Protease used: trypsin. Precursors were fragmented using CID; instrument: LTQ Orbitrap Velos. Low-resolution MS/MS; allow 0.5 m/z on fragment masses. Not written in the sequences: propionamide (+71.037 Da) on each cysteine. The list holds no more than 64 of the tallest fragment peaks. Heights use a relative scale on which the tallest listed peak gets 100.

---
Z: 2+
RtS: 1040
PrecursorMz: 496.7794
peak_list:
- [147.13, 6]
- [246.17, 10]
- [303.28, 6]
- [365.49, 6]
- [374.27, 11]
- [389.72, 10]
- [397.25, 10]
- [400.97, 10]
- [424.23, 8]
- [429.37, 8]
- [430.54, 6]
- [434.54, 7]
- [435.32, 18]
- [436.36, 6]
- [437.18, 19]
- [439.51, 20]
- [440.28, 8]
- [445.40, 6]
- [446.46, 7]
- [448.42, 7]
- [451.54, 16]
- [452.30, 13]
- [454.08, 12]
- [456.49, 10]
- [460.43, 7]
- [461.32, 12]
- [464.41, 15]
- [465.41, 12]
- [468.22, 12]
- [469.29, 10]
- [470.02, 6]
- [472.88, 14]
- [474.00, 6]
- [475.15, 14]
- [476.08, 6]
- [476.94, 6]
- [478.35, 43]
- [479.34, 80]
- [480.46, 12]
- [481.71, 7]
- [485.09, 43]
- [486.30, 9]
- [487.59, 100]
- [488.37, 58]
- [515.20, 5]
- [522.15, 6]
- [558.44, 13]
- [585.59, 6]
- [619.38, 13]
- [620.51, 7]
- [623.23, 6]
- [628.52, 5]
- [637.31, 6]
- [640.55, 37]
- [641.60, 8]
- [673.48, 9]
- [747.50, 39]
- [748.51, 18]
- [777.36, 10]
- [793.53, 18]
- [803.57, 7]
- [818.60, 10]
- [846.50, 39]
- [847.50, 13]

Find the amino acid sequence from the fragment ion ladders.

Precursor m/z = 496.7794, charge = 2+, neutral mass = 991.544 Da.

y-ion ladder, read starting at the C-terminus, from H2O plus a proton (19.018):
y1 147.13: +128.11 = K/Q
y2 246.17: +99.04 = V
y3 374.27: +128.10 = K/Q
y4 445.40: +71.13 = A
y5 558.44: +113.04 = L/I
y6 673.48: +115.04 = D
Subtract the last y ion from the whole peptide (MH+): 319.07 = a gap (could be R + Y, in either order)

The b ladder begins at 1.007 (a proton) and is read from the N-terminus:
b? 435.32: +434.31 = a gap (residues unknown)
b? 619.38: +184.06 = a gap (could be A + L/I, or P + S, in either order)
b? 747.50: +128.12 = K/Q
b? 846.50: +99.00 = V
Step from the last b ion to MH+ less water: 128.04 = K/Q

Reading, N- to C-terminus: (319.07 Da)DLA(K/Q)V(K/Q) (unresolved stretches are given as masses). Leu and Ile weigh the same, so both are written L.

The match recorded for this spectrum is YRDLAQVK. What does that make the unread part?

- YR: calculated 319.164, observed 319.07
Its calculated mass is 991.545 Da, and the precursor gives 991.544.

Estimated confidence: confident, 98%
Fragment annotation:
y1 147.13
y2 246.17
y3 374.27
y4 445.40
y5 558.44
y6 673.48
b3 435.32
b5 619.38
b6 747.50
b7 846.50
b2-NH3 303.28
p-H2O²⁺ 487.59
b3 13C 436.36
b5 13C 620.51
b6 13C 748.51
b7 13C 847.50